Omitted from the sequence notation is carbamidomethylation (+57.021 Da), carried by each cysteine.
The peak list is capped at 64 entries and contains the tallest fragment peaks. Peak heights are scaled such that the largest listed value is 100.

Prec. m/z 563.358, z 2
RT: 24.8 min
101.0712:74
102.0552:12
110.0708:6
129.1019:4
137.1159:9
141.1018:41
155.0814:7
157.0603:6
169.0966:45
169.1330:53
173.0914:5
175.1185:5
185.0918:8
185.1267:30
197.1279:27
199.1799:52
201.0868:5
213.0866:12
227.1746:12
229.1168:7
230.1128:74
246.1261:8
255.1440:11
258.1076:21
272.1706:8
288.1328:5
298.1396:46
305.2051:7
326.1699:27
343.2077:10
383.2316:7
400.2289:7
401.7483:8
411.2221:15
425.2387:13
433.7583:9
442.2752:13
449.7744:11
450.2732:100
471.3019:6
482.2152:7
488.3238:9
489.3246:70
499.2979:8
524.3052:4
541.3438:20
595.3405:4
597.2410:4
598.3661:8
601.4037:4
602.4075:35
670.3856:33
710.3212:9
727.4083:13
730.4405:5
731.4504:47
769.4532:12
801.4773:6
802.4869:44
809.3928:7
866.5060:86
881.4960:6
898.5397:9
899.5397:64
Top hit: LLPAELPAK[Label:13C(6)15N(2)]R[Label:13C(6)15N(4)] (almost certain)
Modifications: a heavy SILAC label on K9 and a heavy SILAC label on R10
Matched intensity: 41%
Cleavages seen: 6 of 9
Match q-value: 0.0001
Protein match: DNA-dependent protein kinase catalytic subunit (PRKDC, P78527)
Residues: 2900-2909
Organism: Homo sapiens
Measured neutral mass: 1124.701 Da
Order not shown by the fragments: P7-K9
Matched peaks: 450.2732 y8^2; 489.3246 y4; 899.5397 y8; 199.1799 a2; 731.4504 y6; 298.1396 int PAE; 802.4869 y7; 602.4075 y5; 185.1267 y1; 411.2221 int LPAE; 227.1746 b2; 102.0552 imm. E; 401.7483 y7^2; 305.2051 int PAK[Label:13C(6)15N(2)]; 471.3019 b9^2; 524.3052 b5

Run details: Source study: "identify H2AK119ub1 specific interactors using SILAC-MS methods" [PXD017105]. The sample was sourced from Homo sapiens. Conditions of this sample: strain: HEK293T; material: nuclear extract pull-down; extract: mononucleosome pull-down, in-gel digest; bait: H2AK119ub1 mononucleosome and unmodified H2A mononucleosome mixed. Enzyme used for proteolysis: trypsin. Acquisition: HCD on Q Exactive.